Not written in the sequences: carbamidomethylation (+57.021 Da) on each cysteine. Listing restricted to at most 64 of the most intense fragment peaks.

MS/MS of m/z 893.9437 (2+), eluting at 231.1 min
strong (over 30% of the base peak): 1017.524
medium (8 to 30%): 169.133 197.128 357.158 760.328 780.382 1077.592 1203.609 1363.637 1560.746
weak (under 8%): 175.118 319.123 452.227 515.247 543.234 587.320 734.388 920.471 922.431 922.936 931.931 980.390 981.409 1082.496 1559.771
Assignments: 175.12: y1 +R | 587.32: y5 | 734.39: y6 +F | 920.47: y7 +W | 1017.52: y8 +P | 1203.61: y9 +W | 1363.64: y10 +C | 1559.77: y12 +PV | 780.38: y12(2+) | 452.23: y7-17(2+) | 169.13: int VP-28 | 197.13: int VP | 357.16: int PVC | 543.23: int PVCW
Best candidate: AGVPVCWPWFGNLQR
Probability correct: 0.99
PTMs: only the fixed ones; Elemental formula: C84H119N23O19S; Calculated mass: 1785.8773 Da; Precursor error: -2.5 ppm; Cleavages seen: 8 of 14; From protein: Putative glucose-6-phosphate 1-epimerase (PP_5332, Q88C51); Residues: 63-77; Protein's organism: Pseudomonas putida

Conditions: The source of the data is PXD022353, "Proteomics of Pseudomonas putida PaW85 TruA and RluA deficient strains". Sampled organism(s): Pseudomonas putida KT2440. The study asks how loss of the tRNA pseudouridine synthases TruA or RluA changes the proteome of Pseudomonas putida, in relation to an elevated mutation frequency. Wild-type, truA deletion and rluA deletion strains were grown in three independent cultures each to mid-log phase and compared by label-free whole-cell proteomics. Recorded for this sample: strain: PaW85 (KT2440 isogenic); material: whole cells; genotype: truA deletion; medium: M9 glucose + casamino acids; time: mid-log phase. Proteins were digested with trypsin. Instrument | LTQ Orbitrap XL.